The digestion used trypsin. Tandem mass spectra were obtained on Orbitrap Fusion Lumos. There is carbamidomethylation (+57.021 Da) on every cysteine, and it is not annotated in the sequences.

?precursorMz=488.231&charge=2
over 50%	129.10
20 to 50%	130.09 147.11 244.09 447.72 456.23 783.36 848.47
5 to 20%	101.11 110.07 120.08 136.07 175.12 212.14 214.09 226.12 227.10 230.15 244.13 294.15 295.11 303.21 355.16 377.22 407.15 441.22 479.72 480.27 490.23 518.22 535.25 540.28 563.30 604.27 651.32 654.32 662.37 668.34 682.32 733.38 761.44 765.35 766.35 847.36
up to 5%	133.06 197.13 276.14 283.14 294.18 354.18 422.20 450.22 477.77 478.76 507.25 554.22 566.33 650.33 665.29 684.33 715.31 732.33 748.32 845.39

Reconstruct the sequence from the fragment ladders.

Taking the precursor at m/z 488.231 with its charge of 2+, we get a neutral mass of 974.447 Da.

Series: y; read from: C-terminus; start: water plus a proton (19.018):
y1 147.11: +128.09 = K
y2 294.15: +147.04 = M(+15.99)
y3 441.22: +147.07 = F
y4 604.27: +163.05 = Y
y5 732.33: +128.06 = Q
y6 847.36: +115.03 = D
Beyond the last y ion, up to the whole peptide (MH+): 128.09 = K

b series, reading in from the N-terminus, initial value a proton (1.007):
b2 244.13: +243.12 = possibly D + K, or R + S
b4 535.25: +291.12 = possibly Q + Y
b5 682.32: +147.07 = F
Beyond the last b ion, up to the whole peptide (MH+, less water): 275.12 = possibly F + Q, or K + M(+15.99)

Matched to KDQYFM[Oxidation]K, 974.453 Da calc.

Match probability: 99%
Marked peaks: 129.10 is y1-H2O | 783.36 is y6-CH4SO | 456.23 is precursor-CH4SO^2+ | 147.11 is y1 | 130.09 is y1-NH3 | 294.15 is y2 | 120.08 is imm. F | 847.36 is y6 | 441.22 is y3 | 230.15 is y2-CH4SO | 244.13 is b2 | 407.15 is int(DQY) | 765.35 is b6-CH4SO | 654.32 is a5 | 377.22 is y3-CH4SO | 136.07 is imm. Y | 226.12 is b2-H2O | 355.16 is b3-NH3 | 518.22 is b4-NH3 | 479.72 is precursor-NH3^2+ | 540.28 is y4-CH4SO | 668.34 is y5-CH4SO | 682.32 is b5 | 535.25 is b4 | 101.11 is a1 | 227.10 is b2-NH3 | 604.27 is y4 | 732.33 is y5 | 276.14 is y2-H2O | 507.25 is a4 | 554.22 is int(DQYF) | 665.29 is b5-NH3 | 715.31 is y5-NH3 | 354.18 is b3-H2O